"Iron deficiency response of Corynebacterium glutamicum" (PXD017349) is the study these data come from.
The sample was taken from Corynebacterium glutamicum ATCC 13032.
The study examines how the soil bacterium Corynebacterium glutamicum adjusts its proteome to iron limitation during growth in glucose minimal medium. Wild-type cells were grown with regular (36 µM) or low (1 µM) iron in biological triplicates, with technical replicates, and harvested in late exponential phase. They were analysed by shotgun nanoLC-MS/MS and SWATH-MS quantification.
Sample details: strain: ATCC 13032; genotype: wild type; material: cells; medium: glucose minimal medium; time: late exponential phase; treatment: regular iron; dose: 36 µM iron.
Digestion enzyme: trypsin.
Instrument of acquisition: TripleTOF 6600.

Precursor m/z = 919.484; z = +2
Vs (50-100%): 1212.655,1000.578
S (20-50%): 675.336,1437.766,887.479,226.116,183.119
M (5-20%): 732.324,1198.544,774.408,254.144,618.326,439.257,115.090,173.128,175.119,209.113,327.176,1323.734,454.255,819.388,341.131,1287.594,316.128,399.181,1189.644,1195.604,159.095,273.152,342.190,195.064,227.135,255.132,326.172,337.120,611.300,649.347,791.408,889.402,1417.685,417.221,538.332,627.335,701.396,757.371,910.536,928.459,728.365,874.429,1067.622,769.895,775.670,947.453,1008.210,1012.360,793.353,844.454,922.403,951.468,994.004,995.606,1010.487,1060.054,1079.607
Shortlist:
1. ISAEPQPDLLVGASGVER | probable, 90%
Modified residues: none
Chemical formula: C79H132N22O28
Monoisotopic mass: 1836.9581 Da
Intensity explained: 42%
Bonds covered: 8 of 17
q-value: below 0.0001
Organism: Corynebacterium glutamicum
Precursor neutral mass: 1836.953 Da
Residues the ladder does not order: I1-E4, P5-Q6, P7-D8, A13-E17
Assignments:
y1	175.119
y6	618.326
y7	675.336
y8	774.408
y10	1000.578
y12	1212.655
y14	1437.766
b9	951.468
a2	173.128
PQ internal	226.116
PDL internal	326.172
PDLL internal	439.257